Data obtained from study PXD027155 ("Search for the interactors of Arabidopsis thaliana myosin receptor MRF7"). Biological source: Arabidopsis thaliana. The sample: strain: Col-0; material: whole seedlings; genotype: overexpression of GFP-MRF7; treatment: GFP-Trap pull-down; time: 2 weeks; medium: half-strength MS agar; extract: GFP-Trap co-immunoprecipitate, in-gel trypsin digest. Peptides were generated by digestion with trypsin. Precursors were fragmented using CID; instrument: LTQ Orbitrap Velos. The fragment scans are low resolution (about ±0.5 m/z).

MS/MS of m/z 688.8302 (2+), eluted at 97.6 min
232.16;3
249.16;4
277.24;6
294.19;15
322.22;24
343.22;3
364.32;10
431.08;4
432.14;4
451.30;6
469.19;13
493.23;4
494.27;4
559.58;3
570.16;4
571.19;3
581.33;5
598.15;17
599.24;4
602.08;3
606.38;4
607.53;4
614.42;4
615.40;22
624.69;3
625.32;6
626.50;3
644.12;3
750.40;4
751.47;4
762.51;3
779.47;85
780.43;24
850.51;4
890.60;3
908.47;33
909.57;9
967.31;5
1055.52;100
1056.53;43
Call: FC[Propionamide]FEPTSFTVK
P(correct): 0.90
Formula: C65H93N13O18S | Monoisotopic mass: 1375.6482 Da | Explained intensity: 82% | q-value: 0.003 | Precursor neutral mass: 1375.646 Da
Fragment matches:
- 1055.52: y9
- 779.47: y7
- 1056.53: y9 iso1
- 908.47: y8
- 780.43: y7 iso1
- 322.22: b2
- 615.40: y10++
- 598.15: b4
- 294.19: a2
- 469.19: b3
- 909.57: y8 iso1
- 451.30: b3-H2O
- 581.33: y5
- 570.16: a4
- 599.24: b4 iso1
- 494.27: y4
- 890.60: y8-H2O